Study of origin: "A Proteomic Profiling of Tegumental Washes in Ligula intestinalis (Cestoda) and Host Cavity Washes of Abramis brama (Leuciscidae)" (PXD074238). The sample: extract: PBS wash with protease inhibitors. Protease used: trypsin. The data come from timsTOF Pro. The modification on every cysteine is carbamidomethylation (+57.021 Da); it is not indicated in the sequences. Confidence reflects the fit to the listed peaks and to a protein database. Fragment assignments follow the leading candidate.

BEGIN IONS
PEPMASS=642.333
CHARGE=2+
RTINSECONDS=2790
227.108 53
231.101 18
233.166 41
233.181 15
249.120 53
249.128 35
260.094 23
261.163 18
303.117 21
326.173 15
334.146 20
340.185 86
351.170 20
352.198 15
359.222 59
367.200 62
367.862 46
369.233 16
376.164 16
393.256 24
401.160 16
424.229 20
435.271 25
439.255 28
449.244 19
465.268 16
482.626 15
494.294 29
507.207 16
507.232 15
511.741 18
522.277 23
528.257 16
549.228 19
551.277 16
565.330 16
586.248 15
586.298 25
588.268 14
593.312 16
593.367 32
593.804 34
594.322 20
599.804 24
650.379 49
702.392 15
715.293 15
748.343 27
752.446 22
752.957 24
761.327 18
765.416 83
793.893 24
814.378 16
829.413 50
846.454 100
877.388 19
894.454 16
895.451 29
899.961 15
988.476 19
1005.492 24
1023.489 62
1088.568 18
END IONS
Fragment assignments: a2 (233.166), b2 (261.163), y3 (393.256), y4 (494.294), y5 (593.367), y6 (650.379), y7 (765.416), y8 (894.454), y9-H2O (1005.492), y9 (1023.489)
Plausible peptides: {"LFEEN(+0.98)GVTFVK": "99%"}
Modifications: deamidation on N5
Formula: C60H90N12O19
Share of listed intensity explained: 21%
Bonds covered: 7 of 10
Neutral mass: 1282.651 Da